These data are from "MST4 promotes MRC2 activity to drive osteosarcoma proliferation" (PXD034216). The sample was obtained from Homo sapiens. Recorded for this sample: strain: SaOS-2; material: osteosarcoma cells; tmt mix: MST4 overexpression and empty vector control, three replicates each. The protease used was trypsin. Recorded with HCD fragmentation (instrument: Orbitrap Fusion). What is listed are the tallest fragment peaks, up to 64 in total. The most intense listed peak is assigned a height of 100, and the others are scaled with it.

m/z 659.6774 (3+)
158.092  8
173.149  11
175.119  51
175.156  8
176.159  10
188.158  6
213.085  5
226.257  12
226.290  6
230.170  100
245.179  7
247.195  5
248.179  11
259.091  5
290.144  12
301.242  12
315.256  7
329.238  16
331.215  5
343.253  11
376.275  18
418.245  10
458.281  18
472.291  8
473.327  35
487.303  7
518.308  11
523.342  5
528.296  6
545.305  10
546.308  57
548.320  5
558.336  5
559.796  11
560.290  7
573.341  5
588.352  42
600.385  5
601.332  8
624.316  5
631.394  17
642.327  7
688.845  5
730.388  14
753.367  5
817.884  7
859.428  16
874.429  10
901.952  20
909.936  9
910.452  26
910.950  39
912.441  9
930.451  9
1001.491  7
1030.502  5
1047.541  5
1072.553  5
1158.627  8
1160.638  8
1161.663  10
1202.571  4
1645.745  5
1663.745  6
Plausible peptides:
#1 (tmt)-LEEEEAAAEK(tmt)EDR (prob. 0.99)
Mods: a TMT 6/10/11-plex tag on the N-terminus and a TMT 6/10/11-plex tag on K10
Formula: C77[13C]8H139N19[15N]2O32
Explained intensity: 39%
Cleavages seen: 10 of 12
Source protein: 28S rRNA (uridine-N(3))-methyltransferase (SPOUT1, Q5T280)
Protein positions: 57-69
Neutral mass: 1976.010 Da
Order not shown by the fragments: E9-E11
Fragment ions:
- y1-NH3, 158.092
- y1, 175.119
- intact tag, 230.170
- y2, 290.144
- a1, 315.256
- b1, 343.253
- b2, 472.291
- y8(2+), 559.796
- a3, 573.341
- b3, 601.332
- y9(2+), 624.316
- y10(2+), 688.845
- b4, 730.388
- y11(2+), 753.367
- y12(2+), 817.884
- b5, 859.428
- b12(2+), 901.952
- b6-H2O, 912.441
- b6, 930.451
- b7, 1001.491
- y7, 1047.541
- b8, 1072.553